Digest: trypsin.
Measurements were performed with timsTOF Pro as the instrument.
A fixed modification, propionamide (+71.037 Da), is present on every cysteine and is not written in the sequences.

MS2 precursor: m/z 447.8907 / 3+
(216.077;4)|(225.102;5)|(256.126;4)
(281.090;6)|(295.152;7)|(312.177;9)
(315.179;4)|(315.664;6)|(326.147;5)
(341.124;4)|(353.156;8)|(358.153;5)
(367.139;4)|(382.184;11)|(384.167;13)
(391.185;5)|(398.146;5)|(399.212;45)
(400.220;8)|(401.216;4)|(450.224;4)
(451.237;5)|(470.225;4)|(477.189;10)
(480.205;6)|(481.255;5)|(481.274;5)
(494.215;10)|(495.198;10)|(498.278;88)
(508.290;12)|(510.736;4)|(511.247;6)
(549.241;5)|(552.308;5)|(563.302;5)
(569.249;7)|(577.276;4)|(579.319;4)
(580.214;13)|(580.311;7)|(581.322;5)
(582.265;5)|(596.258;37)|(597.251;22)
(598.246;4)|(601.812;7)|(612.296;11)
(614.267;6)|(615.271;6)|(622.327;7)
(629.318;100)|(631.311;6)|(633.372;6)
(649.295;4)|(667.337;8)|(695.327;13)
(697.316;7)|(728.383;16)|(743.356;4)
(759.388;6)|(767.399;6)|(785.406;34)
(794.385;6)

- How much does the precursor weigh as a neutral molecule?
  M = (m/z − 1.00728) × 3 = 1340.650 Da.

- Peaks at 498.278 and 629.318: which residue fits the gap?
  Subtraction gives 131.040, which matches the residue mass of methionine (M) (131.040).

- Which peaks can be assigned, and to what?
  312.177 y2, 399.212 y3, 498.278 y4, 629.318 y5, 728.383 y6, 785.406 y7, 614.267 b6, 295.152 y2-NH3, 382.184 y3-NH3, 481.255 y4-NH3, 612.296 y5-NH3, 767.399 y7-H2O, 353.156 b4-H2O, 596.258 b6-H2O, 695.327 b7-H2O, 358.153 int. NGW

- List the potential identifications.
  QANGWGVMVSHR [confident]

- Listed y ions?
  y2, y3, y4, y5, y6 and y7.

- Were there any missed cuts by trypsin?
  None present.